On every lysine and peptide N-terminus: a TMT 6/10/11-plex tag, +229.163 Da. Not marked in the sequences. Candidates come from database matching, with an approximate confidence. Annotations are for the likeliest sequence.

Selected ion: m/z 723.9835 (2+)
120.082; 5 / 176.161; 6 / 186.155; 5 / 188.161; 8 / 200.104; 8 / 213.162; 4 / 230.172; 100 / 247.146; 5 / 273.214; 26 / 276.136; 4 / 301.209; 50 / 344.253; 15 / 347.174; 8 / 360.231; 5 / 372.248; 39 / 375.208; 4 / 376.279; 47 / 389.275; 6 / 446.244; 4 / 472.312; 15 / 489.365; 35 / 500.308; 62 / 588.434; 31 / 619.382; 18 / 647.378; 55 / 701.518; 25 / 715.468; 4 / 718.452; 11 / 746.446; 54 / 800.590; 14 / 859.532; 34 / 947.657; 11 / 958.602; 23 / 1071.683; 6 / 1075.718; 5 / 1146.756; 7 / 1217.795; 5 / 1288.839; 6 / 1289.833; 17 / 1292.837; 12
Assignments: 376.279 y1 +K; 489.365 y2 +L; 588.434 y3 +V; 701.518 y4 +I; 800.590 y5 +V; 947.657 y6 +F; 1075.718 y7 +Q; 1146.756 y8 +A; 301.209 b1 +A; 372.248 b2 +A; 500.308 b3 +Q; 647.378 b4 +F; 746.446 b5 +V; 859.532 b6 +I; 958.602 b7 +V; 1071.683 b8 +L; 273.214 a1; 344.253 a2; 472.312 a3; 619.382 a4; 718.452 a5; 715.468 precursor-NH3++; 200.104 internal AQ; 213.162 internal VI; 247.146 internal FV; 276.136 internal QF; 347.174 internal AQF; 360.231 internal FVI; 375.208 internal QFV; 446.244 internal AQFV; 120.082 immonium F; 230.172 whole tag
Matches: {"AAQFVIVLK": 0.99}
PTMs: only the fixed ones | Molecular formula: C64[13C]8H121N13[15N]2O15 | Calculated monoisotopic mass: 1445.9376 Da | Precursor mass error: +10.3 ppm | Bond coverage: 8 of 8 | Neutral mass: 1445.952 Da | Stretches of unproven order: none

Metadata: The peptides result from digestion with trypsin. Ions fragmented via HCD.